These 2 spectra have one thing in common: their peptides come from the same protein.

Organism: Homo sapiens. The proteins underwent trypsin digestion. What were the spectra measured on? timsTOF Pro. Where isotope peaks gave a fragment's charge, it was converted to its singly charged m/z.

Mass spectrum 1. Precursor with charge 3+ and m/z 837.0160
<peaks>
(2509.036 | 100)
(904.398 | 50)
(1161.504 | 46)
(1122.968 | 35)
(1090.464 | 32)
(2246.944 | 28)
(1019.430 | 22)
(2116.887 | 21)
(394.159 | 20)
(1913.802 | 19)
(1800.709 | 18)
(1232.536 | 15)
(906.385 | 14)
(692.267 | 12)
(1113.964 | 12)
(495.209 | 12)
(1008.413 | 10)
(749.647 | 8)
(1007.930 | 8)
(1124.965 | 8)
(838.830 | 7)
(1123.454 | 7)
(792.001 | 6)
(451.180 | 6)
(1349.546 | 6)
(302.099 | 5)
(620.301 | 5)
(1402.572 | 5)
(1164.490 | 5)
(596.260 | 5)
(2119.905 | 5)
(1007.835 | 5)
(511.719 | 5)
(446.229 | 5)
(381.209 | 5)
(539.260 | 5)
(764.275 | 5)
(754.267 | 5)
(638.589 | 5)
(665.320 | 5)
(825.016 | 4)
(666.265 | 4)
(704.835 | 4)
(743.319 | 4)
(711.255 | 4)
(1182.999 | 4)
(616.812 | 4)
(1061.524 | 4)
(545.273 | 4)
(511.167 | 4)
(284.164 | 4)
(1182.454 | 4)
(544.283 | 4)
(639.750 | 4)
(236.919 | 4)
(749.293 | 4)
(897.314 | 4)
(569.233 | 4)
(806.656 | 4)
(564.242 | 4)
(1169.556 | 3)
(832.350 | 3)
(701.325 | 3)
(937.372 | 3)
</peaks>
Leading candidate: TYETTLEKC[Carbamidomethyl]C[Trioxidation]AAADPHEC[Carbamidomethyl]YAK
How sure: probable, 90%
Ions assigned: [(381.209, "y3"), (394.159, "b3"), (495.209, "b4"), (511.167, "int(KC[Carbamidomethyl]C[Trioxidation]A)"), (596.260, "b5"), (666.265, "b11-NH3++"), (692.267, "y12++"), (904.398, "y7"), (1007.930, "y17++"), (1019.430, "y8"), (1090.464, "y9"), (1113.964, "y19-H2O++"), (1122.968, "y19++"), (1161.504, "y10"), (1232.536, "y11"), (1402.572, "b12-NH3"), (1800.709, "y15"), (1913.802, "y16"), (2509.036, "p")]

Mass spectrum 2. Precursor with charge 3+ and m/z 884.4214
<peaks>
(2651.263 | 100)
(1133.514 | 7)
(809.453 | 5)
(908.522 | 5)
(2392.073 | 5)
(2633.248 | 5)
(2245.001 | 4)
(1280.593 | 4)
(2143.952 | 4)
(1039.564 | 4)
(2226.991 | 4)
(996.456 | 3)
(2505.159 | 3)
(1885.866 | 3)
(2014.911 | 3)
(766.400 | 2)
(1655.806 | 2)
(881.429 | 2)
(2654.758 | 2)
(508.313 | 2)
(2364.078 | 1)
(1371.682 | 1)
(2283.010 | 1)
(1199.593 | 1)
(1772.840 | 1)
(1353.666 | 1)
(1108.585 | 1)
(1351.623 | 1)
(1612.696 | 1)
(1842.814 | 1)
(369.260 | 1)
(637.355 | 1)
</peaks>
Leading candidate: LVRPEVDVMC[Carbamidomethyl]TAFHDN[Deamidated]EETFLK
How sure: secure, 99%
Ions assigned: [(369.260, "b3"), (508.313, "y4"), (637.355, "y5"), (766.400, "y6"), (809.453, "b7"), (881.429, "y7"), (908.522, "b8"), (996.456, "y8"), (1039.564, "b9"), (1133.514, "y9"), (1199.593, "b10"), (1280.593, "y10"), (1351.623, "y11"), (1353.666, "b12-H2O"), (1371.682, "b12"), (1612.696, "y13"), (1655.806, "b14"), (1842.814, "y15"), (1885.866, "b16"), (2014.911, "b17"), (2143.952, "b18"), (2226.991, "b19-H2O"), (2245.001, "b19"), (2283.010, "y19"), (2364.078, "a20"), (2392.073, "b20"), (2505.159, "b21"), (2651.263, "p")]

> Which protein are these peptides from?
Albumin (ALB, P02768).

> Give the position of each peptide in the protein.
LVRPEVDVMCTAFHDNEETFLK (139-160), TYETTLEKCCAAADPHECYAK (376-396).

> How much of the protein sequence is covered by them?
Covered: 43 of 609 residues = 7%.